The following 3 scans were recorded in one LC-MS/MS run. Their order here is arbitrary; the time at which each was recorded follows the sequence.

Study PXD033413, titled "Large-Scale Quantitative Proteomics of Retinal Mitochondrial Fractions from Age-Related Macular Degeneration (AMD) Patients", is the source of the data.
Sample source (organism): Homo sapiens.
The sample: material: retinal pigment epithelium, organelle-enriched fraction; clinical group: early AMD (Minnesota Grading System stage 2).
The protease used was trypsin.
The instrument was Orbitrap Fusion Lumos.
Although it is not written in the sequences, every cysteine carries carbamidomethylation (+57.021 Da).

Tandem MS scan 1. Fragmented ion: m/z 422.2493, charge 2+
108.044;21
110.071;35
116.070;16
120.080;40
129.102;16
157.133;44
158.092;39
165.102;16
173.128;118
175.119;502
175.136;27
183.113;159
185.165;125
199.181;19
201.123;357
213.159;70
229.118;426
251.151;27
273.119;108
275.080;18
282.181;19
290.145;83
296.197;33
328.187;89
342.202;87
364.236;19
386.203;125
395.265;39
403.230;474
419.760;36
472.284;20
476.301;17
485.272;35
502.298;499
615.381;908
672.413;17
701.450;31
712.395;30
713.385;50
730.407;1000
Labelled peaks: 158.092: y1-NH3 | 175.119: y1 | 185.165: LV-CO internal | 201.123: a2 | 213.159: LV internal | 229.118: b2 | 273.119: y2-NH3 | 290.145: y2 | 328.187: DLV internal | 342.202: b3 | 386.203: y3-NH3 | 403.230: y3 | 485.272: y4-NH3 | 502.298: y4 | 615.381: y5 | 712.395: y6-H2O | 713.385: y6-NH3 | 730.407: y6
ID: IDLVLDR
Conf.: near certain
Recorded at 107.2 min

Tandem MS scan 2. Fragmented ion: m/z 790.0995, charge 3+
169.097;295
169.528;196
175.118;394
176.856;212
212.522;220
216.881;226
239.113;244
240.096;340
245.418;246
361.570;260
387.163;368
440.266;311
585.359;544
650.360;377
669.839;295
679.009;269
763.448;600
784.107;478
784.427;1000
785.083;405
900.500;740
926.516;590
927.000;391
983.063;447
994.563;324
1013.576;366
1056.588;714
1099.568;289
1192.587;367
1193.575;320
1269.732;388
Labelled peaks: 175.118: y1 | 239.113: b2-H2O | 240.096: b2-NH3 | 387.163: b3-NH3 | 650.360: y5 | 669.839: b11-NH3++ | 763.448: y6 | 784.107: p-H2O+++ | 784.427: p-NH3+++ | 900.500: y7 | 926.516: y15++ | 983.063: y16++ | 1013.576: y8 | 1056.588: y17++ | 1099.568: b9
ID: QQFLTLRPDQQLHIFNTLR
Conf.: near certain
Recorded at 130.6 min

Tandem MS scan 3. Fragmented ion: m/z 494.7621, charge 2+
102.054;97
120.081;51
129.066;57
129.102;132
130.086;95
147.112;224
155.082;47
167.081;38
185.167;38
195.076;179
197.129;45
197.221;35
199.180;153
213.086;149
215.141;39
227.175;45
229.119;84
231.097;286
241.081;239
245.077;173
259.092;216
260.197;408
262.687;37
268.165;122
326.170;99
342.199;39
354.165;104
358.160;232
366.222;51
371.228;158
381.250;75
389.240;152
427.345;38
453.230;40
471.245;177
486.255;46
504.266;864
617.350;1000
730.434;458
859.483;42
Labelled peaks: 102.054: a1 | 129.102: y1-H2O | 130.086: y1-NH3 | 147.112: y1 | 199.180: II-CO internal | 227.175: II internal | 229.119: ID internal | 231.097: a2 | 241.081: b2-H2O | 245.077: DE internal | 259.092: b2 | 260.197: y2 | 354.165: b3-H2O | 358.160: IDE internal | 371.228: y3-H2O | 389.240: y3 | 471.245: EIID internal | 486.255: y4-H2O | 504.266: y4 | 617.350: y5 | 730.434: y6 | 859.483: y7
ID: EEIIDELK
Conf.: near certain
Recorded at 133.6 min